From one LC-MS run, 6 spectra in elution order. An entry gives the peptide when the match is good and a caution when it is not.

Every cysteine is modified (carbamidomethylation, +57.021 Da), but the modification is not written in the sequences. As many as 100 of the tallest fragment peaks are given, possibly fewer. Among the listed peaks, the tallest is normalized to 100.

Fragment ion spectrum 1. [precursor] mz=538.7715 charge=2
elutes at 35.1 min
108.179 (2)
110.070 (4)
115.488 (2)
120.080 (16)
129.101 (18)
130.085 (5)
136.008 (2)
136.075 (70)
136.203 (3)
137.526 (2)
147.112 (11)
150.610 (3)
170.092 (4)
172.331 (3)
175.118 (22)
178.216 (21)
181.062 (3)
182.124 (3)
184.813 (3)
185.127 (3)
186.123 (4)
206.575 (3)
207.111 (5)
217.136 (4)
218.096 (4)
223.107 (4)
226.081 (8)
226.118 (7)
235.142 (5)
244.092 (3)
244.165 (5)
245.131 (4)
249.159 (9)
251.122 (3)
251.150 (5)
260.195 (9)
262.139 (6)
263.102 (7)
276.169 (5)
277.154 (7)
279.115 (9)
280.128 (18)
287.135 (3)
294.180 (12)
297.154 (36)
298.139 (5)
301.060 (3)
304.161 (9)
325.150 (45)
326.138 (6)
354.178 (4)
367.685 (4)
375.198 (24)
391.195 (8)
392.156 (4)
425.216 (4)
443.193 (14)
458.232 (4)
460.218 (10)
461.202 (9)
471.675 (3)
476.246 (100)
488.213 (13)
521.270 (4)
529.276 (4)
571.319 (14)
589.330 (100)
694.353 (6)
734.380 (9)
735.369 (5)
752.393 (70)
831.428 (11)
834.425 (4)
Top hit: [-18.0106]-ENVYLTAER
Probability correct: 75%
Other contenders: none found
Peak annotations:
175.118 y1
304.161 y2
375.198 y3
476.246 y4
589.330 y5
752.393 y6
226.081 b2
325.150 b3
488.213 b4
287.135 y2-NH3
458.232 y4-H2O
571.319 y5-H2O
734.380 y6-H2O
735.369 y6-NH3
297.154 a3
460.218 a4
249.159 int. YL-CO
277.154 int. YL
136.075 imm(Y)

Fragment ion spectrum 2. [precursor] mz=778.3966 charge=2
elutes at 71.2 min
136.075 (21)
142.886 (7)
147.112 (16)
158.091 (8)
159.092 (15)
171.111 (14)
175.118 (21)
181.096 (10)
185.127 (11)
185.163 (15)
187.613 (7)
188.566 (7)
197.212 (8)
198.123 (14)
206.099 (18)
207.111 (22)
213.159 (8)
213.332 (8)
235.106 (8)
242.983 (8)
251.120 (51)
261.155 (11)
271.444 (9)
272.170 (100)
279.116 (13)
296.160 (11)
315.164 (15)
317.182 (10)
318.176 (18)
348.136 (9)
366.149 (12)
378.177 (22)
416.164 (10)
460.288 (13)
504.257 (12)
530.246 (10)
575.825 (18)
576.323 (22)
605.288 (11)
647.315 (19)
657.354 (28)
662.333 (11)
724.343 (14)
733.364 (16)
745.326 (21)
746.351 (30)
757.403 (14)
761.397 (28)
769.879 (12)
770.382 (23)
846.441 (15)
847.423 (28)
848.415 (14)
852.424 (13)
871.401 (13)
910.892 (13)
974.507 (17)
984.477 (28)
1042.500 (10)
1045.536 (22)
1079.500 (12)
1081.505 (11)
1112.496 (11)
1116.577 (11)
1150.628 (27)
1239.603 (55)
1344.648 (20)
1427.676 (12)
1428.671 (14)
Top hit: KSTPTGLFGYWGNK
Probability correct: 99%
Other contenders: none found
Theoretical neutral mass: 1554.7831 Da; Precursor mass error: -2.8 ppm
Peak annotations:
147.112 y1
261.155 y2
318.176 y3
504.257 y4
724.343 y6
871.401 y7
984.477 y8
1239.603 y11
1427.676 y13
317.182 b3
662.333 y12-NH3²⁺
198.123 b2-H2O
769.879 parent-NH3²⁺
136.075 imm(Y)
159.092 imm(W)
1428.671 y13 13C

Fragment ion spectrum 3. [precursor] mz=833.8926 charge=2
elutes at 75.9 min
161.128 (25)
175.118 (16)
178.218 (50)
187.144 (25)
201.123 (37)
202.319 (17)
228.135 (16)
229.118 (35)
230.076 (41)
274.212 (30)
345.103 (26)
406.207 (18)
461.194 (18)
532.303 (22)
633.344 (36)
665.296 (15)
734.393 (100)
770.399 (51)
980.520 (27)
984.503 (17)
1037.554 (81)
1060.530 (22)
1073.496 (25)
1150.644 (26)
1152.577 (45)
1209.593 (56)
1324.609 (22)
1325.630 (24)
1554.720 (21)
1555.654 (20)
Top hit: no peptide assigned

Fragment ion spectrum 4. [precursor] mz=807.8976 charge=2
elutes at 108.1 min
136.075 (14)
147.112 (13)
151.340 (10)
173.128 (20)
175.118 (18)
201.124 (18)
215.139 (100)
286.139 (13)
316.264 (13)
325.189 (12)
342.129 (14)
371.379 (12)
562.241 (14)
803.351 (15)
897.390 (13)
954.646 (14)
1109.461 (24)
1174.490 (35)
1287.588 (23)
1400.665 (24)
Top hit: NFAADHFNQEILPV
Probability correct: 90%
Other contenders: none found
Theoretical neutral mass: 1613.7838 Da; Precursor mass error: -2.0 ppm
Peak annotations:
215.139 y2
803.351 b7
1174.490 b10
1287.588 b11
1400.665 b12

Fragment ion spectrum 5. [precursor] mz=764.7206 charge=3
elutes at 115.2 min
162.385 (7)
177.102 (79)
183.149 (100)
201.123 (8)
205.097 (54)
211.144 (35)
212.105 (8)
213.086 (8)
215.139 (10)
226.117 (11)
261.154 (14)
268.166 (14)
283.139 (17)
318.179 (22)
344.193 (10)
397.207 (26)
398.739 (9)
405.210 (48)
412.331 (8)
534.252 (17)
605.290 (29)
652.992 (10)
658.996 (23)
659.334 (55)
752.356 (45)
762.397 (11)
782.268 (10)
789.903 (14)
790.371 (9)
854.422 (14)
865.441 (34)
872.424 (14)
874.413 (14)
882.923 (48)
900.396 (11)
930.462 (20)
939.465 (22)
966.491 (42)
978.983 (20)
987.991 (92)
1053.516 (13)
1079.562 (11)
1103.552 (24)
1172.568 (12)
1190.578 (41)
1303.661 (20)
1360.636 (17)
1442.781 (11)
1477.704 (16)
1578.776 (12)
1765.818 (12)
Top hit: GFIPLGETSSLSHTLFAESGNK
Probability correct: 99%
Other contenders: none found
Theoretical neutral mass: 2291.1434 Da; Precursor mass error: -1.5 ppm
Peak annotations:
261.154 y2
405.210 y4
534.252 y5
605.290 y6
752.356 y7
865.441 y8
966.491 y9
1103.552 y10
1190.578 y11
1303.661 y12
1578.776 y15
854.422 y16²⁺
882.923 y17²⁺
939.465 y18²⁺
658.996 y19³⁺
205.097 b2
318.179 b3
987.991 b19²⁺
1172.568 y11-H2O
874.413 y17-NH3²⁺
930.462 y18-H2O²⁺
978.983 b19-H2O²⁺
177.102 a2
183.149 int. IP-CO
201.123 int. SL
211.144 int. IP
215.139 int. TL
268.166 int. PLG
397.207 int. PLGE

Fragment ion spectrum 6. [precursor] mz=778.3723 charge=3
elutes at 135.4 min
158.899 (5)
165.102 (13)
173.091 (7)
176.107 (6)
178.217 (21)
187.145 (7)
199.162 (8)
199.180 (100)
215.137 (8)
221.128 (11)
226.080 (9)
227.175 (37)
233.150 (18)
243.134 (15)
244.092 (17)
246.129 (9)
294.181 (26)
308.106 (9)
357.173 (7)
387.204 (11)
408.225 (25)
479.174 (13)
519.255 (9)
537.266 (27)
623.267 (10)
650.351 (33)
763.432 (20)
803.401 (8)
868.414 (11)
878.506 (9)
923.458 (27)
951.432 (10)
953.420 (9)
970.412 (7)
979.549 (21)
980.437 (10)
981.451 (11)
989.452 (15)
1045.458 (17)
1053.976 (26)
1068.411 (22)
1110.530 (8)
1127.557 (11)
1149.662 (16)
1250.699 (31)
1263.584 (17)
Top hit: LLENEETQINGFCIIENFK with a sodium ion in place of a proton (+21.982 Da) (unlocalised)
Probability correct: 90%
Other contenders: none found
Peak annotations:
294.181 y2
408.225 y3
537.266 y4
650.351 y5
763.432 y6
923.458 y7
1127.557 y9
989.452 y16²⁺
1053.976 y17²⁺
1110.530 y18²⁺
227.175 b2
1263.584 b11
519.255 y4-H2O
980.437 y16-H2O²⁺
1045.458 y17-NH3²⁺
199.180 a2
215.137 int. LE-CO
226.080 int. EN-H2O
243.134 int. LE
244.092 int. EN
308.106 int. FC
387.204 int. CII
479.174 int. NGFC

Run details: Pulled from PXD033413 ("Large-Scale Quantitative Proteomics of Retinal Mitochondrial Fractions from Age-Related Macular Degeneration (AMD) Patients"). Sample origin: Homo sapiens. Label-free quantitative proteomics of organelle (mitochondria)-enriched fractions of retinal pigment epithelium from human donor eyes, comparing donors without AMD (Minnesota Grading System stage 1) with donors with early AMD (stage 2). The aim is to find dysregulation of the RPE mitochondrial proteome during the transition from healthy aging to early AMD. Conditions of this sample: material: retinal pigment epithelium, organelle-enriched fraction; clinical group: early AMD (Minnesota Grading System stage 2). Peptides were produced with trypsin as the protease. Measured on Orbitrap Fusion Lumos.